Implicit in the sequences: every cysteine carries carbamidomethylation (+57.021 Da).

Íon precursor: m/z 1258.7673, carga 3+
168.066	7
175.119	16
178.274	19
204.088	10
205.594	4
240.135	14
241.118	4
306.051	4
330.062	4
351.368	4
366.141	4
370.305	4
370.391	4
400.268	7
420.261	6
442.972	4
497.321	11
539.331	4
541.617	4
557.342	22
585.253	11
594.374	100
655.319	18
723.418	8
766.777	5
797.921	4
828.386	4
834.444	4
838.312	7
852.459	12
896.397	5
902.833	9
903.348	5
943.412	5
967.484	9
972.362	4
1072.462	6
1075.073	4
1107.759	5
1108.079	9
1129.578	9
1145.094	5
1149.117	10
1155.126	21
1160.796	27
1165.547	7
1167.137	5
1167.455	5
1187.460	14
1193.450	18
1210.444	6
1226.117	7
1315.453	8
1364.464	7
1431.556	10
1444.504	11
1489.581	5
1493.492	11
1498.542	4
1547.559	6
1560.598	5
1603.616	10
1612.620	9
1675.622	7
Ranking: {"KEPDDSRDEDEDEDES[+79.9663]S[+79.9663]EEDS[+79.9663]EDEEPPPKR": "99%"}
Mods: phosphorylation on S16, phosphorylation on S17 and phosphorylation on S21
Neutral mass: 3773.280 Da
Stretches of unproven order: K1-D5, S6-R7, D10-D12, S16-E22, P28-K29
Peak labels: 175.12 (y1+); 400.27 (y3+); 497.32 (y4+); 594.37 (y5+); 723.42 (y6+); 852.46 (y7+); 967.48 (y8+); 585.25 (b5+); 828.39 (b7+); 943.41 (b8+); 1072.46 (b9+); 1431.56 (b12+); 1560.60 (b13+); 1675.62 (b14+); 838.31 (b14++); 902.83 (b15++); 834.44 (y7-H2O+); 1165.55 (y10-H3PO4+); 1489.58 (y12-H2O+); 240.14 (b2-H2O+); 241.12 (b2-NH3+); 1226.12 (parent-H3PO4+++); 420.26 (int. PPPK); 903.35 (b15++ isotope)

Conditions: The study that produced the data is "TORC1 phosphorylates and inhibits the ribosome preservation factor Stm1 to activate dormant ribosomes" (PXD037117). Species listed for the study: Saccharomyces cerevisiae and Homo sapiens. Sample conditions: extract: phosphopeptides (Fe(III)-IMAC enrichment). Data acquired on Orbitrap Fusion Lumos.